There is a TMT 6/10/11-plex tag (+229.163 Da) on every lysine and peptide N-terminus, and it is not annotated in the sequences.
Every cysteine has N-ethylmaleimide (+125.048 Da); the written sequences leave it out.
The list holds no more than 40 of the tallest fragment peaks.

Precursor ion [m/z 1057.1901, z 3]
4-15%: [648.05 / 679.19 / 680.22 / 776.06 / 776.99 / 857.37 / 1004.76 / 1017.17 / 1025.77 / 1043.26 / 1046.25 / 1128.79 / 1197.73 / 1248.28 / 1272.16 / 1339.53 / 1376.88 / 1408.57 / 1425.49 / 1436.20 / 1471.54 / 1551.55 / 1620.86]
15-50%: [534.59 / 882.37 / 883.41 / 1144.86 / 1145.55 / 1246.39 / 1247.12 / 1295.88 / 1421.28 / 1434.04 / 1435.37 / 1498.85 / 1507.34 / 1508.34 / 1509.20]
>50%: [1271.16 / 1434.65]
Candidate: TYSWDNAQVLLVGNKCDMEDER [low, 60%]
Peaks accounted for: 1434.04 is b20(2+), 1246.39 is b17(2+), 882.37 is b5, 1144.86 is y17(2+), 883.41 is b5 M+1, 648.05 is b9(2+), 679.19 is y5, 776.06 is y10(2+), 1043.26 is y15-18(2+)

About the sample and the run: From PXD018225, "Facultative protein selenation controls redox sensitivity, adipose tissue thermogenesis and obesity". The biological source of the sample is Mus musculus. Digestion protease: trypsin. MS2 spectra: CID, acquired on LTQ Orbitrap Velos. Fragments were measured at unit resolution, so match them within 0.5 m/z.